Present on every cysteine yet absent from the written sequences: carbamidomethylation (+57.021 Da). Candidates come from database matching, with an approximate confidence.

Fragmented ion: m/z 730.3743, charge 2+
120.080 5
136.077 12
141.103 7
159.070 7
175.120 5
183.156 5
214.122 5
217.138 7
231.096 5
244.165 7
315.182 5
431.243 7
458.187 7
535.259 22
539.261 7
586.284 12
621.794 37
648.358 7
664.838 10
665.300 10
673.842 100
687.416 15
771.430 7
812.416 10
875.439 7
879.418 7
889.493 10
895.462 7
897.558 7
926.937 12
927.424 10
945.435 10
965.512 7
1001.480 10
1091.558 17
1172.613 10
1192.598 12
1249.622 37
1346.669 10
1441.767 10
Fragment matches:
175.120: y1 +R
535.259: y4 +SLC
648.358: y5 +I
889.493: y7 +LQ
1091.558: y9 +SD
1192.598: y10 +T
1249.622: y11 +G
1346.669: y12 +P
673.842: y12²⁺
812.416: b8
664.838: y12-H2O²⁺
458.187: internal-PGTSD
Ranking:
- IPGTSDLQISLCR, fairly high, 90%
Chemical formula: C61H106N18O21S
Calculated monoisotopic mass: 1458.7501 Da
Cleavages seen: 8 of 12
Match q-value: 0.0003
Species: Actinidia chinensis
Neutral mass: 1458.734 Da
Order not fixed by the main ion series: S5-D6, L7-Q8, S10-C12

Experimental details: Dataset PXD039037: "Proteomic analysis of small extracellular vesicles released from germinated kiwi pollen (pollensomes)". Biological source: Actinidia chinensis. Experimental condition: material: extracellular vesicles from pollen; treatment: germinated pollen; medium: germination medium (10% sucrose, boric acid, calcium nitrate). Protein digestion was performed with trypsin. The instrument was TripleTOF 6600.